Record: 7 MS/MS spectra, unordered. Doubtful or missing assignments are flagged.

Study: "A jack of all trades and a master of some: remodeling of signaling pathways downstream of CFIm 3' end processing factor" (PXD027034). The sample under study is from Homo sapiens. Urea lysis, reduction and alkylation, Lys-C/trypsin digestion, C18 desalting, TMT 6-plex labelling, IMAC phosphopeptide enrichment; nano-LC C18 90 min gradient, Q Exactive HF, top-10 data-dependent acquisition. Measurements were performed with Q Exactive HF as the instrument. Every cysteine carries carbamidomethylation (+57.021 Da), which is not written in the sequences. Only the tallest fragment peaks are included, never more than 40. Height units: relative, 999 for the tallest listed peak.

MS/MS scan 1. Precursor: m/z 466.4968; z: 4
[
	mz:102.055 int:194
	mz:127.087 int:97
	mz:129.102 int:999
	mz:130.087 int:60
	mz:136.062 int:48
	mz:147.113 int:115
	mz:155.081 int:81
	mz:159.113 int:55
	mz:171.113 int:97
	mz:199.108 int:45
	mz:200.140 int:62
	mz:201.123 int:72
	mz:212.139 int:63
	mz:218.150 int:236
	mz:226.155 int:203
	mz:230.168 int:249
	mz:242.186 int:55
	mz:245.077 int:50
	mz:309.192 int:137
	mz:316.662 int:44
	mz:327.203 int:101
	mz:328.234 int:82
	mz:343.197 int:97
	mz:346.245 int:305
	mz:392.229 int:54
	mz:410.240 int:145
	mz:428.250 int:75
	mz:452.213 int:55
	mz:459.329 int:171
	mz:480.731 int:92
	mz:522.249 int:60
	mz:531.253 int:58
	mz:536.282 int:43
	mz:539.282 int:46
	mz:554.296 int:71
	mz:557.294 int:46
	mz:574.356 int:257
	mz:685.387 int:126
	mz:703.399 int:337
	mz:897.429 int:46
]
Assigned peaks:
- y1+ +K, 147.113
- y2+ +A, 218.150
- y3+ +K, 346.245
- y4+ +I, 459.329
- y4++, 230.168
- y5+ +D, 574.356
- y6+ +E, 703.399
- b2+ +TP, 199.108
- b3+ +K, 327.203
- b10++, 531.253
- y1-H2O+, 129.102
- y1-NH3+, 130.087
- y2-H2O+, 200.140
- y2-NH3+, 201.123
- y3-H2O+, 328.234
- y6-H2O+, 685.387
- y6-H2O++, 343.197
- y11-NH3++, 557.294
- b3-H2O+, 309.192
- b4-H3PO4+, 410.240
- b10-H2O++, 522.249
- a2+, 171.113
- internal GP-CO, 127.087
- internal GP, 155.081
- internal PK, 226.155
- internal IK, 242.186
- internal ED, 245.077
- internal DIKA, 428.250
- internal PKGPSS, 554.296
- E immonium, 102.055
Best candidate: TPKT(+79.97)PKGPSSVEDIKAK - about even / TPKTPKGPS(+79.97)SVEDIKAK - less likely / TPKTPKGPSS(+79.97)VEDIKAK - less likely
From protein: Nucleophosmin (NPM1, P06748); Position in protein: 234-250; Species: Homo sapiens

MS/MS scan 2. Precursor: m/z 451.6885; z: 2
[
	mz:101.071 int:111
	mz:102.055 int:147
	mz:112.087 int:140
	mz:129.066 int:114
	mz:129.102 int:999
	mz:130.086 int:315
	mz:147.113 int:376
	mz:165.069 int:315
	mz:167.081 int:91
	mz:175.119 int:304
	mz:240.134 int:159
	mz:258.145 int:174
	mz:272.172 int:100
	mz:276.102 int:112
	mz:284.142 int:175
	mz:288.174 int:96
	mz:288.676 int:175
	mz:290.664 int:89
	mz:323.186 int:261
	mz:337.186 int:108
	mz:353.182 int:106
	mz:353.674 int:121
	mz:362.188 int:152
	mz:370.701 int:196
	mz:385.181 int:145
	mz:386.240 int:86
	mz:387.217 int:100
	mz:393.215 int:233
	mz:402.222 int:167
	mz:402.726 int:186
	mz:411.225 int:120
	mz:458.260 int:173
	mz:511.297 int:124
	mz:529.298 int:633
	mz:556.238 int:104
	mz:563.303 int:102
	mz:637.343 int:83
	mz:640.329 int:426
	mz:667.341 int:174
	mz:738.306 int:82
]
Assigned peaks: no assignments
Best candidate: not identified

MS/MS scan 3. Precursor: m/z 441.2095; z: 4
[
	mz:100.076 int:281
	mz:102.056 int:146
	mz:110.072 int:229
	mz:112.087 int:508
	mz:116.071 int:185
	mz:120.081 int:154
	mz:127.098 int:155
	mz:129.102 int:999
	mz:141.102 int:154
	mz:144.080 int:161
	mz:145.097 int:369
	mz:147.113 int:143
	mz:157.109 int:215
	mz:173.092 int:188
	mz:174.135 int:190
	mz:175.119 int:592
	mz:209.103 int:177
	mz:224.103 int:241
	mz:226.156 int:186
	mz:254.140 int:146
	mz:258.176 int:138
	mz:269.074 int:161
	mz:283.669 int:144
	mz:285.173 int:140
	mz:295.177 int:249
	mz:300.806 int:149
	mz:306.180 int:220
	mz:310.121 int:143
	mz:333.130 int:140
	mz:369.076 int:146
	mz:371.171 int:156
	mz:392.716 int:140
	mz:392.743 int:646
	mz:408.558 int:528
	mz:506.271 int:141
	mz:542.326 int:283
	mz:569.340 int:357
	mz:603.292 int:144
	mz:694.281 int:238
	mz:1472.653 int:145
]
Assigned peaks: no assignments
Best candidate: unidentified

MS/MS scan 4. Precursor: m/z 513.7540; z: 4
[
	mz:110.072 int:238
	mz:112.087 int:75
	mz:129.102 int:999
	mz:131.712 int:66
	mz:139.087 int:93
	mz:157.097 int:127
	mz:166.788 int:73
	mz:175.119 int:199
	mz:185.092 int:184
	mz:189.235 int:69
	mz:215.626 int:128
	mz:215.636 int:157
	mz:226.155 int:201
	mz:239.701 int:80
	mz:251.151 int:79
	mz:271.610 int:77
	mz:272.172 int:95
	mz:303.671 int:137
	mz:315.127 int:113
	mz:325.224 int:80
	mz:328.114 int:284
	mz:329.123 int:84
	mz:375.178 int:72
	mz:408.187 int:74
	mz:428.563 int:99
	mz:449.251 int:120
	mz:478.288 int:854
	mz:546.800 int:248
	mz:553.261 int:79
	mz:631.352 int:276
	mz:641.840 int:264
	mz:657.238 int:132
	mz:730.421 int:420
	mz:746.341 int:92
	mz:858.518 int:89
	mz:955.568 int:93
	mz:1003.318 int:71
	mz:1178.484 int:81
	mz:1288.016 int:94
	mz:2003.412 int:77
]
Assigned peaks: no assignments
Best candidate: no peptide assigned

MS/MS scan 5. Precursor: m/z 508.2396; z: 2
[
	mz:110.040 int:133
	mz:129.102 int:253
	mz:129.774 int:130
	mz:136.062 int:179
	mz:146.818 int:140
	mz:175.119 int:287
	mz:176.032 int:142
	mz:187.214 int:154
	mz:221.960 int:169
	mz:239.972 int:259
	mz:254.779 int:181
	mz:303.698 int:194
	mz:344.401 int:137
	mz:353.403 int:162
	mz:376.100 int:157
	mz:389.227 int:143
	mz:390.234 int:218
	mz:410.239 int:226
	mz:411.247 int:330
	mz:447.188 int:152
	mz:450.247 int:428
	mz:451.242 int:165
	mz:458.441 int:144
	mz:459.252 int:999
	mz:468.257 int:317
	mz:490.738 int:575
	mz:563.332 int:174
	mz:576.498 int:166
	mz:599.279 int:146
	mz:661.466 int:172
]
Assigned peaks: no assignments
Best candidate: not identified

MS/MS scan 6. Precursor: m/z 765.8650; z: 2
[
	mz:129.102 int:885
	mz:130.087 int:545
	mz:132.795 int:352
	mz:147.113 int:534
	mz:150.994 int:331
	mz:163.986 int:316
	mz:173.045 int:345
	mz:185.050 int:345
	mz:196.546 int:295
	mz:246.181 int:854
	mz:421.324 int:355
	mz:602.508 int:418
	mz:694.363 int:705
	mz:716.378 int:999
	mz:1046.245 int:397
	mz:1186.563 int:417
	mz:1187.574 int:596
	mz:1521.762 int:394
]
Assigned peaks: no assignments
Best candidate: not identified

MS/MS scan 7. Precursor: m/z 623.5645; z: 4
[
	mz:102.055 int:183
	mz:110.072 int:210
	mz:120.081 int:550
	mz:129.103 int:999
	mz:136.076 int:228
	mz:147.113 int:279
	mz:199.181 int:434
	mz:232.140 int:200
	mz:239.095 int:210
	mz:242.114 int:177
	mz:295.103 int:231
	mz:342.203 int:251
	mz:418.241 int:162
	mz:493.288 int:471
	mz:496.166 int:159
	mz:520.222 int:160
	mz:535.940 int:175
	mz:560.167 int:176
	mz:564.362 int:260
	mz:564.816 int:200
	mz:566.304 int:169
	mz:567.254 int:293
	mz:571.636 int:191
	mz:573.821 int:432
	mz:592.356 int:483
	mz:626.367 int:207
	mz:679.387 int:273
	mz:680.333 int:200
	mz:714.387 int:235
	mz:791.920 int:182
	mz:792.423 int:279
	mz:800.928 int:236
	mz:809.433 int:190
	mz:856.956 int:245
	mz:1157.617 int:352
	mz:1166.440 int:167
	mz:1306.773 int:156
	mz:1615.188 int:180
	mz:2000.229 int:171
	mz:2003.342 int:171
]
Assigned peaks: no assignments
Best candidate: unknown